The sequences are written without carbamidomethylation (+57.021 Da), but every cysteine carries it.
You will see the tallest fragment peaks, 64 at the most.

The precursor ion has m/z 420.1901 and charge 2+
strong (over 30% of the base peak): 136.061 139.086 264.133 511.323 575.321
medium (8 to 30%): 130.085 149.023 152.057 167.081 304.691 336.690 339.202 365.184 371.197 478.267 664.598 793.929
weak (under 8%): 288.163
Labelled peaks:
- 365.184: y3 +M(+15.99)AK
- 478.267: y4 +L
- 575.321: y5 +P
- 288.163: y5^2
- 336.690: y6^2 +P
- 130.085: y1-NH3
- 511.323: y5-CH4SO
- 304.691: y6-CH4SO^2
- 167.081: b2-H3PO4
- 264.133: b3-H3PO4
- 371.197: precursor-H3PO4^2
Sequence: S(+79.97)PPLM(+15.99)AK
How sure: 99%
Close rivals: n/a
PTMs: phosphorylation on S1 and oxidation on M5; Elemental formula: C33H59N8O13PS; Theoretical neutral mass: 838.3660 Da; Precursor error: -0.4 ppm; Matched intensity: 59%; Cleavages seen: 4 of 6; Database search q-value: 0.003; Protein: DENN domain-containing protein 4C (DENND4C, Q5VZ89); Position in protein: 741-747; Protein's organism: Homo sapiens; Observed mass: 838.366 Da; Residues whose order the peaks leave open: M5-K7

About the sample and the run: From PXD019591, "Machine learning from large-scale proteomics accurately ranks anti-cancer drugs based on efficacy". Species of origin: Homo sapiens. Proteins were cut into peptides with trypsin. MS instrument: Q Exactive Plus.